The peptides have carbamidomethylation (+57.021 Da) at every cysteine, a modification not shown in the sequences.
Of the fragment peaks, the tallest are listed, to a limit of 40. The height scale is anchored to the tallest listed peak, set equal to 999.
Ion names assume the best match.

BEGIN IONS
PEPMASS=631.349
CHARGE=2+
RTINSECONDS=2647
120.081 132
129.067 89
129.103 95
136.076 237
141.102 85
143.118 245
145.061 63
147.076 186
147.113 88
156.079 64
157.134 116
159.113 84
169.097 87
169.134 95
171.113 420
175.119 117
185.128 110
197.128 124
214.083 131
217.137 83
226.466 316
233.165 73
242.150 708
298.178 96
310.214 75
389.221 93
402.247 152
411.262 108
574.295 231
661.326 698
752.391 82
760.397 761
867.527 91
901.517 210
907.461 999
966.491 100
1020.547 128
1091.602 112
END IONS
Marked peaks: 175.119 y1, 402.247 y3, 574.295 y5, 661.326 y6, 760.397 y7, 907.461 y8, 1020.547 y9, 171.113 b2, 242.150 b3, 143.118 a2, 145.061 internal SG, 157.134 internal LA-CO, 185.128 internal LA, 120.081 Imm-F
Best match: GLALFVSGDNLR, near certain
Calculated monoisotopic mass: 1260.6826 Da | Intensity explained: 64% | Precursor neutral mass: 1260.683 Da | Residues whose order the peaks leave open: G1-L2, G8-D9, N10-L11

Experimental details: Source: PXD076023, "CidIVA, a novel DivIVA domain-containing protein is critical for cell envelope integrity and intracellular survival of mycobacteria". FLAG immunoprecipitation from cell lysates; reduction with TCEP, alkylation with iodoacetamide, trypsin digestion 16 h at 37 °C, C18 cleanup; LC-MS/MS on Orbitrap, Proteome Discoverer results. Conditions of this sample: organism: Mycobacterium smegmatis; material: cell lysate immunoprecipitate; treatment: anti-FLAG pull-down; time: 12 h growth. The peptides result from digestion with trypsin. Instrument: orbitrap; fragmentation: HCD.